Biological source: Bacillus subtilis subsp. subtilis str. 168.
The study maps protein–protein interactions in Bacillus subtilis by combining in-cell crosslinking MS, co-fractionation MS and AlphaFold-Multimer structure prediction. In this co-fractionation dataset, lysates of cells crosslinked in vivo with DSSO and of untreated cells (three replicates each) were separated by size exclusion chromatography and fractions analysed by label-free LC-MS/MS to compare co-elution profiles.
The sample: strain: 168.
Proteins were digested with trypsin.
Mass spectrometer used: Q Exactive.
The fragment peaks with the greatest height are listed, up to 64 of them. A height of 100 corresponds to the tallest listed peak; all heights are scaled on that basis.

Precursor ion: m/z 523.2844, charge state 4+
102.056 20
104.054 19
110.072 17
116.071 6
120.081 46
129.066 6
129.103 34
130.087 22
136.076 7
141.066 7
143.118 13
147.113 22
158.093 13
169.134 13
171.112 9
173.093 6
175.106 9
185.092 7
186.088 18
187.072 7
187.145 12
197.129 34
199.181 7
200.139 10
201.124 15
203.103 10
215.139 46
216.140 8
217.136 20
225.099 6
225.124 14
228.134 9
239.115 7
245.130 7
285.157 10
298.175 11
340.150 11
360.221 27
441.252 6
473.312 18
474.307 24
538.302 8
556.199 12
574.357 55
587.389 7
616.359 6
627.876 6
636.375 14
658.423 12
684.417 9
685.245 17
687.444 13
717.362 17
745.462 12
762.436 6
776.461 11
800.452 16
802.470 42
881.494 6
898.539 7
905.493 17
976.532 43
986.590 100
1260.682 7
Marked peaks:
y1 +K	147.113
y7	762.436
y8 +E(me)	905.493
y9 +A	976.532
y10^2 +V	538.302
y12 +NA	1260.682
b6	717.362
y1-H2O	129.103
y1-NH3	130.087
imm E	102.056
imm M	104.054
Putative peptide: MNKTELINAVAE(me)ASELSKK (confidence 0.30) / MNKTELINAVAEASE(me)LSKK (confidence 0.10)
The site of the modification is ambiguous.